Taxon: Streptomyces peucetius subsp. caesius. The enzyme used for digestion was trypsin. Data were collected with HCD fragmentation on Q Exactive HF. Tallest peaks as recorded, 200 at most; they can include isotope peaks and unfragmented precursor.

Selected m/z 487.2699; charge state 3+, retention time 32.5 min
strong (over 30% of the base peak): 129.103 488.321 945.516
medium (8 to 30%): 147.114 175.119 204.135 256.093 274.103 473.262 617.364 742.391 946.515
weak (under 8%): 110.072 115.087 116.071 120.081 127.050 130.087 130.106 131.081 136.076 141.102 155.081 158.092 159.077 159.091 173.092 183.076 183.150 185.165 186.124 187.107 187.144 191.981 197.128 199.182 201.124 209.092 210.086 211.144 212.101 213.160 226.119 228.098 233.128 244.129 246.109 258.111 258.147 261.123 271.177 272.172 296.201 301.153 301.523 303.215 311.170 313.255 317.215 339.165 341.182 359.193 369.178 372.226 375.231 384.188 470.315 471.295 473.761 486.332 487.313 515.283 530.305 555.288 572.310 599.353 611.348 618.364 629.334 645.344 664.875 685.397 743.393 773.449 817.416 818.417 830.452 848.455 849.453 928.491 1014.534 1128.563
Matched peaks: y1 +K (147.114); y2 +G (204.135); y5 +RPD (572.310); y6 +L (685.397); y7 +Y (848.455); y8 +P (945.516); y8^2 (473.262); b2 +KN[Deamidated] (244.129); b3 +G (301.153); b5 +TI (515.283); b5^2 (258.147); y1-H2O (129.103); y1-NH3 (130.087); y2-H2O (186.124); y2-NH3 (187.107); y5-NH3 (555.288); y7-H2O (830.452); y8-NH3 (928.491); b2-H2O (226.119); b4-H2O (384.188); internal N[Deamidated]GT-H2O (256.093); internal N[Deamidated]GT (274.103); internal PYLRPD (742.391); imm(Y) (136.076); y1-H2O 13C (130.106); y8^2 13C (473.761); internal PYLRPD 13C (743.393); y7 13C (849.453); y8 13C (946.515)
Best hit: KN[Deamidated]GTIPYLRPDGK
ID confidence: very strong, 98%
Chemical formula: C65H106N18O20
Intensity explained: 42%
Backbone bonds with an ion: 8 of 12
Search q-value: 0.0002
Neutral mass: 1458.788 Da